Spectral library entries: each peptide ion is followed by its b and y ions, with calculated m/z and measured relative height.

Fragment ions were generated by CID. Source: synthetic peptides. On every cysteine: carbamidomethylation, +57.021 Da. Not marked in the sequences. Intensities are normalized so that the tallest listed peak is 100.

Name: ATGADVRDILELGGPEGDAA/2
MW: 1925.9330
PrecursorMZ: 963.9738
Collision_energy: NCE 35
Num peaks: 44
276.119 1 y_3
301.151 1 b_4
333.140 1 y_4
416.178 1 b_5
462.183 1 y_5
506.775 1 b_10^2+
515.246 1 b_6
559.236 11 y_6
571.296 1 b_11^2+
616.257 14 y_7
656.349 1 b_13^2+
671.347 4 b_7
673.279 41 y_8
684.859 1 b_14^2+
733.386 1 b_15^2+
756.389 1 y_15^2+
786.363 40 y_9
786.374 40 b_8
797.907 6 b_16^2+
813.902 1 y_16^2+
826.418 4 b_17^2+
849.421 1 y_17^2+
877.931 2 y_18^2+
883.931 11 b_18^2+
899.458 16 b_9
915.405 17 y_10
919.450 20 b_19^2+
928.455 1 y_19^2+
1012.542 33 b_10
1028.490 11 y_11
1141.573 59 y_12
1141.585 59 b_11
1254.669 100 b_12
1256.600 5 y_13
1311.690 26 b_13
1368.712 16 b_14
1412.702 4 y_14
1465.765 1 b_15
1511.770 4 y_15
1594.807 2 b_16
1626.797 1 y_16
1651.829 1 b_17
1754.856 1 y_18
1766.856 1 b_18

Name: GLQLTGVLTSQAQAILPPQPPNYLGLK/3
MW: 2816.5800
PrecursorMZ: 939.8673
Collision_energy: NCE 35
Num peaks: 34
299.171 1 b_3
317.218 1 y_3
412.255 1 b_4
430.302 2 y_4
451.261 4 y_8^2+
513.303 3 b_5
515.290 2 y_9^2+
570.325 1 b_6
612.343 100 y_11^2+
668.885 17 y_12^2+
669.393 17 b_7
707.409 1 y_6
725.427 1 y_13^2+
760.945 1 y_14^2+
782.477 7 b_8
804.461 4 y_7
883.525 11 b_9
901.514 20 y_8
924.523 5 y_17^2+
970.557 1 b_10
1018.562 7 y_19^2+
1029.573 1 y_9
1098.615 2 b_11
1124.639 5 y_21^2+
1126.625 10 y_10
1169.652 4 b_12
1223.678 86 y_11
1260.215 2 y_24^2+
1336.762 8 y_12
1368.748 2 b_14
1449.846 1 y_13
1481.832 6 b_15
1594.916 46 b_16
1648.942 1 y_15

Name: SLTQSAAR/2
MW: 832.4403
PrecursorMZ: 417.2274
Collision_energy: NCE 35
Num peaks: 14
175.119 18 y_1
201.123 44 b_2
246.156 14 y_2
302.171 21 b_3
317.169 95 y_6^2+
317.193 95 y_3
404.225 33 y_4
430.230 12 b_4
517.262 17 b_5
532.284 37 y_5
588.299 11 b_6
633.331 100 y_6
659.336 8 b_7
746.416 1 y_7

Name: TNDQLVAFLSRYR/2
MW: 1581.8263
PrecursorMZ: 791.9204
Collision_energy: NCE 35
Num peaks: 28
331.125 2 b_3
338.182 2 y_2
421.238 1 y_6^2+
456.756 1 y_7^2+
459.183 2 b_4
494.283 2 y_3
506.290 2 y_8^2+
562.832 3 y_9^2+
572.267 2 b_5
581.315 3 y_4
626.862 100 y_10^2+
671.336 1 b_6
684.375 7 y_11^2+
694.399 2 y_5
704.865 1 b_12^2+
741.397 2 y_12^2+
742.373 3 b_7
841.468 3 y_6
889.441 1 b_8
912.505 4 y_7
1002.525 1 b_9
1011.573 3 y_8
1089.557 1 b_10
1124.657 1 y_9
1245.659 2 b_11
1252.716 1 y_10
1367.743 1 y_11
1408.722 3 b_12

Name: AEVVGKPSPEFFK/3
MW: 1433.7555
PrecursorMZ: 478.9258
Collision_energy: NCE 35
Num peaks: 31
147.113 1 y_1
201.087 18 b_2
221.128 1 y_3^2+
285.650 1 y_4^2+
292.674 1 b_6^2+
294.181 1 y_2
300.155 7 b_3
334.176 1 y_5^2+
341.200 1 b_7^2+
384.716 1 b_8^2+
399.224 4 b_4
426.219 1 y_7^2+
433.243 1 b_9^2+
441.250 1 y_3
456.245 1 b_5
490.266 1 y_8^2+
497.764 1 b_10^2+
518.777 12 y_9^2+
568.311 22 y_10^2+
570.292 1 y_4
571.298 1 b_11^2+
584.340 1 b_6
617.845 100 y_11^2+
667.345 1 y_5
681.393 1 b_7
682.366 2 y_12^2+
754.377 1 y_6
768.425 1 b_8
851.430 1 y_7
994.520 1 b_10
1036.546 1 y_9